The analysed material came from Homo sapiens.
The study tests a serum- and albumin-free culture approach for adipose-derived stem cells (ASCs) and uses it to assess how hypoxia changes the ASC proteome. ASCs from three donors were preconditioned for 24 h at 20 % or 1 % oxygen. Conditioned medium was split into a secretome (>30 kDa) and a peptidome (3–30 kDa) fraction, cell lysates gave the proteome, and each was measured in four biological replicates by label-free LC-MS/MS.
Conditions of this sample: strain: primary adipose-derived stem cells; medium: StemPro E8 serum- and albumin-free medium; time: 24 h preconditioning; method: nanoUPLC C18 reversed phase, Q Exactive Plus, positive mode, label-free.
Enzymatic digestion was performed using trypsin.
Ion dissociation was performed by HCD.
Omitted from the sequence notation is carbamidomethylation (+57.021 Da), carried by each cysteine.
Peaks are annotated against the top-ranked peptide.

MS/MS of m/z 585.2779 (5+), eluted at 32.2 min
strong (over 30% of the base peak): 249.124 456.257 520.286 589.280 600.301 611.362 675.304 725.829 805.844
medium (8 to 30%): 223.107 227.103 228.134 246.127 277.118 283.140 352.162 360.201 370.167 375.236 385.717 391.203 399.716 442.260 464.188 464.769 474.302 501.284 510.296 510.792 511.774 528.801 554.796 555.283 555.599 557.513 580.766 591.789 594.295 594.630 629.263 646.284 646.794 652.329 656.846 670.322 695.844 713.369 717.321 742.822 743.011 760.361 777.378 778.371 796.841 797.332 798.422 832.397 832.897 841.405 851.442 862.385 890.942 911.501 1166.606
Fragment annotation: b2-NH3 = 227.103, int NL = 228.134, b4-NH3^2 = 249.124, b7-NH3^2 = 391.203, b7^2 = 399.716, b8^2 = 456.257, y3 = 464.188, b9-NH3^2 = 511.774, b9^2 = 520.286, y9-NH3^2 = 580.766, y9^2 = 589.280, b10-NH3^2 = 591.789, b10^2 = 600.301, y10^2 = 646.794, b11^2 = 656.846, y11^2 = 675.304, y12-NH3^2 = 717.321, y12^2 = 725.829, y5-H2O = 760.361, y5 = 778.371, y13-H2O^2 = 796.841, y13-NH3^2 = 797.332, b7 = 798.422, y13^2 = 805.844, y14^2 = 862.385, b8 = 911.501
Peptide candidates:
- KDNRGNLLQCICTGN[+0.9840]GRGEWKCER, 90%
PTMs: deamidation on N15; Chemical formula: C117H192N42O40S3; Theoretical neutral mass: 2921.3443 Da; Explained intensity: 57%; Bond coverage: 11 of 23; Protein: Fibronectin (FN1, P02751); Position in protein: 249-272; Observed mass: 2921.353 Da; Stretches of unproven order: K1-L7, G16-E19, W20-K21, C22-R24